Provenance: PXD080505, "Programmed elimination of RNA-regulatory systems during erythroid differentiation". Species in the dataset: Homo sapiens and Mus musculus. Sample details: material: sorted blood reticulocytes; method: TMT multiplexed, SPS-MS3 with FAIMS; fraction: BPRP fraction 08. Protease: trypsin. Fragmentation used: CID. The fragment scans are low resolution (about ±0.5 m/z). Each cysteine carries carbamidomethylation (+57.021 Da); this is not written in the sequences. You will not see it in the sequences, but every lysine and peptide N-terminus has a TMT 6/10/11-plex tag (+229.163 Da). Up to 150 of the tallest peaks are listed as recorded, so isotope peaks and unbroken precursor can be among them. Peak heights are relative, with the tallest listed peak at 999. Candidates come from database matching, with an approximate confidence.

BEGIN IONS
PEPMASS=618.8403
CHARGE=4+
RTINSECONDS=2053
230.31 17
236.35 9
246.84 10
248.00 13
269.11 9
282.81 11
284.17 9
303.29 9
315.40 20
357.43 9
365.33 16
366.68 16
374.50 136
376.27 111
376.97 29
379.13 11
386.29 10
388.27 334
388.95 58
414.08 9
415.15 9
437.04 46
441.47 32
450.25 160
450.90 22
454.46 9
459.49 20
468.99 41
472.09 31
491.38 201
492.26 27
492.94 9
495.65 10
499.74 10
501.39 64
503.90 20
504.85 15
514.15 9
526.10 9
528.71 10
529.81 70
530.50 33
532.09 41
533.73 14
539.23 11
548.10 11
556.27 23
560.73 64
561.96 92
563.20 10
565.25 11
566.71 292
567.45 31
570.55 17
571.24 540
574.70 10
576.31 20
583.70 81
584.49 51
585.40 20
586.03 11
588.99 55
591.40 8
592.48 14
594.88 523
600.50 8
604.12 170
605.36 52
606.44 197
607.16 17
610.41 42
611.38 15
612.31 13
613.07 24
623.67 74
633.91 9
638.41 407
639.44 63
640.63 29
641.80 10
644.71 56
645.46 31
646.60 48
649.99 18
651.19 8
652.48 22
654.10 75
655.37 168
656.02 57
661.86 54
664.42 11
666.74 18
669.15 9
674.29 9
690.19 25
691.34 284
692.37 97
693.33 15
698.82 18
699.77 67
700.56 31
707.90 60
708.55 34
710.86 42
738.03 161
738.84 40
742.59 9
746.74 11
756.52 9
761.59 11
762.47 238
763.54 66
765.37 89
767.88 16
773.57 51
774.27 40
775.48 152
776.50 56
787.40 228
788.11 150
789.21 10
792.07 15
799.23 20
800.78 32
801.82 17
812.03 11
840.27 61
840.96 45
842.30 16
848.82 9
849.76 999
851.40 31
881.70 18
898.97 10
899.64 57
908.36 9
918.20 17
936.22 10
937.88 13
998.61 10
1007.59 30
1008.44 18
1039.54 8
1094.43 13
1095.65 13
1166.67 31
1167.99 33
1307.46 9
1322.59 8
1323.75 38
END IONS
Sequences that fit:
1. LASHHPADFTPAVHASLDK [confident]
PTMs: only the fixed ones; Error: -0.2 ppm; Matched intensity: 56%; Cleavages seen: 12 of 18; Measured neutral mass: 2471.332 Da
Peak labels: 376.27 = y1 | 388.27 = b5^2 | 450.25 = y6^2 | 491.38 = y2 | 492.26 = y2 M+1 | 501.39 = b3 | 529.81 = b8^2 | 566.71 = y14^3 | 571.24 = b14^3 | 583.70 = y9^2 | 610.41 = a4 | 638.41 = b4 | 639.44 = b4 M+1 | 654.10 = b10^2 | 691.34 = y4 | 692.37 = y4 M+1 | 707.90 = y11^2 | 738.03 = b12^2 | 762.47 = y5 | 763.54 = y5 M+1 | 765.37 = y12^2 | 775.48 = b5 | 776.50 = b5 M+1 | 787.40 = b13^2 | 849.76 = y14^2 | 899.64 = y6 | 1166.67 = y9